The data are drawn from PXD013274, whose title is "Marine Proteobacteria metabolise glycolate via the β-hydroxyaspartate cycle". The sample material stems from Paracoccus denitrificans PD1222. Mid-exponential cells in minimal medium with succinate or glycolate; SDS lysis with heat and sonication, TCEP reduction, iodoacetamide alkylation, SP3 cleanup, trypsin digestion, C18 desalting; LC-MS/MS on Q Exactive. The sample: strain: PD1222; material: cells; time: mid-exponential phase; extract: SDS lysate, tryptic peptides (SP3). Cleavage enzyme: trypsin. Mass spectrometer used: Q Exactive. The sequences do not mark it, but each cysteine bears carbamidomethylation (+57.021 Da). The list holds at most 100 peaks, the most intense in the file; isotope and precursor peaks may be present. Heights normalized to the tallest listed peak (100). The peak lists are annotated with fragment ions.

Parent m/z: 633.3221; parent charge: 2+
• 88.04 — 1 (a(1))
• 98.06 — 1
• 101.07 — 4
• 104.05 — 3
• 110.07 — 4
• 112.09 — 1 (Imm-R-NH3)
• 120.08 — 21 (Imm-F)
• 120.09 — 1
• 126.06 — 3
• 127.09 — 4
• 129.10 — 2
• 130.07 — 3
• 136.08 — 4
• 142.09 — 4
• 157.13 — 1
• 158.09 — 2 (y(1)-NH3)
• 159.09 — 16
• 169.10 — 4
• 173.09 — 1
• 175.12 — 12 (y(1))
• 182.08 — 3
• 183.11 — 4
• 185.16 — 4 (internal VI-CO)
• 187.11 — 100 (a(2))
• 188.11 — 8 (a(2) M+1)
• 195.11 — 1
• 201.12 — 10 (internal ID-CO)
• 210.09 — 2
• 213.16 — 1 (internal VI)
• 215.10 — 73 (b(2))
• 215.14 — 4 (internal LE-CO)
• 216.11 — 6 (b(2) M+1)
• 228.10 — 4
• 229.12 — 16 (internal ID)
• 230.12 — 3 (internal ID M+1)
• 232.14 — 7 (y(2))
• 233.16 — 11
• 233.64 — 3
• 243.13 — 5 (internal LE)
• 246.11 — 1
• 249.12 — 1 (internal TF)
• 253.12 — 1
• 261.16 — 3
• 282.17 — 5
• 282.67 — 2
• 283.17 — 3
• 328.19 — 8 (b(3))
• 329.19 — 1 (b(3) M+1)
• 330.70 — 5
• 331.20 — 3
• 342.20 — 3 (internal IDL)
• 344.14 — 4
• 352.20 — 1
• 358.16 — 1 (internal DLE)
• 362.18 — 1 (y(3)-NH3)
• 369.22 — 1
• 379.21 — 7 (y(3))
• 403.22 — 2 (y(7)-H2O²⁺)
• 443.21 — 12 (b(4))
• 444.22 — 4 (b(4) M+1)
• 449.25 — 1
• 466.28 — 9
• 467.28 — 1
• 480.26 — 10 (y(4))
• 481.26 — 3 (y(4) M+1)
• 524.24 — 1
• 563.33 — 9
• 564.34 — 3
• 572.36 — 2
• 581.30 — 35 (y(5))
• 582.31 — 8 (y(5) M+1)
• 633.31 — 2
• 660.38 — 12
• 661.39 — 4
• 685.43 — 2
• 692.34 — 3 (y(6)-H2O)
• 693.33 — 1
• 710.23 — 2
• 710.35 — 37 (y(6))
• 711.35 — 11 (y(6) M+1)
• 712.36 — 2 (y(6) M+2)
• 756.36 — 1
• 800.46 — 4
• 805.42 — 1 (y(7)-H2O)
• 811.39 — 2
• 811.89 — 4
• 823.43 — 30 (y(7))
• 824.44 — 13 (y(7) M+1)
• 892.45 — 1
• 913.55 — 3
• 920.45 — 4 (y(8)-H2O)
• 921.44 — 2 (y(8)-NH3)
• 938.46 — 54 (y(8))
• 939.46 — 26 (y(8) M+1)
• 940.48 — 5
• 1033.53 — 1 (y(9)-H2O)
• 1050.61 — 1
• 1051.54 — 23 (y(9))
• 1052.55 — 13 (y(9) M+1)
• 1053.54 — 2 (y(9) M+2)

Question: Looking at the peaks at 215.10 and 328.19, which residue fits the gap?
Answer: The spacing of 113.09 matches leucine or isoleucine (L/I), whose residue mass is 113.08.

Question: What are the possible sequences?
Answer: DVIDLETTFGR
Certainty: 99%
Lower-ranked matches: none found
Probable co-eluting peptide: GSTVAFDGDVTWPPPPPR/3 at m/z 632.65, with 246.11 is b(3); 369.22 is y(3); 466.28 is y(4); 563.33 is y(5); 660.38 is y(6)